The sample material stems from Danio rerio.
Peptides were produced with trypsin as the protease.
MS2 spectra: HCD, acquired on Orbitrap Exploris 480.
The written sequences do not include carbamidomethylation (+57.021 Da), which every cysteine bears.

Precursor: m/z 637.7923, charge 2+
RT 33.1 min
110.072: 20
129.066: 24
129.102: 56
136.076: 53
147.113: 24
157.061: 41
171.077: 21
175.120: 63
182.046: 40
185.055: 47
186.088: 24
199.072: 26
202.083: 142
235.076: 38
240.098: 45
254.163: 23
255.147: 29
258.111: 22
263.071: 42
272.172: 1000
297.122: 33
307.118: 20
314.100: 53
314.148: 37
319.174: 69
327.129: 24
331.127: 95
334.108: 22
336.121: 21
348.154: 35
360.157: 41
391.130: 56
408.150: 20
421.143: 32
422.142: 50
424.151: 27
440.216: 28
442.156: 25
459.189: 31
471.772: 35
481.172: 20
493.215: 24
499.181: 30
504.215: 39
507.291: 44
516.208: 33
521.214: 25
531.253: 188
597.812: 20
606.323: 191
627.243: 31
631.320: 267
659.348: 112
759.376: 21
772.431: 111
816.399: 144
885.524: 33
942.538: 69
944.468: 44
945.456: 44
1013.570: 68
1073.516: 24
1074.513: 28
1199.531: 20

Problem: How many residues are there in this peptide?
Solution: 11 residues in total.

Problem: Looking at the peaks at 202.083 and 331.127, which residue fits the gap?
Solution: The two peaks differ by 129.044; this matches glutamate (E), residue mass 129.043.

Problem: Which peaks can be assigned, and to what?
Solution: [(175.120, "y1"), (185.055, "b2-17"), (186.088, "int(QG)"), (202.083, "b2"), (240.098, "int(EQ-18)"), (254.163, "y2-18"), (255.147, "y2-17"), (258.111, "int(EQ)"), (272.172, "y2"), (314.100, "b3-17"), (314.148, "int(QGQ)"), (331.127, "b3"), (360.157, "int(PFD)"), (442.156, "b4-17"), (459.189, "b4"), (499.181, "b5-17"), (516.208, "b5"), (627.243, "b6-17"), (631.320, "y5"), (759.376, "y6"), (816.399, "y7"), (944.468, "y8"), (1073.516, "y9"), (1074.513, "y9 13C")]

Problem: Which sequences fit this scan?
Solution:
1. SNEQGQPFDPR (0.99)

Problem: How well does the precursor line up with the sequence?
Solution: m/z (calc) = 637.7916; error = +1.0 ppm.

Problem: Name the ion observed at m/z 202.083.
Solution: Assignment for m/z 202.083: b2, i.e. the first 2 residues (SN), charge 1+.

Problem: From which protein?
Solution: Cytochrome P450 2J5 isoform X1 (cyp2j20, A0A8M1PZ56), residues 165 to 175; it is shared, with other genes numbering 1.

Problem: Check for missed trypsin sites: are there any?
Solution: It has none.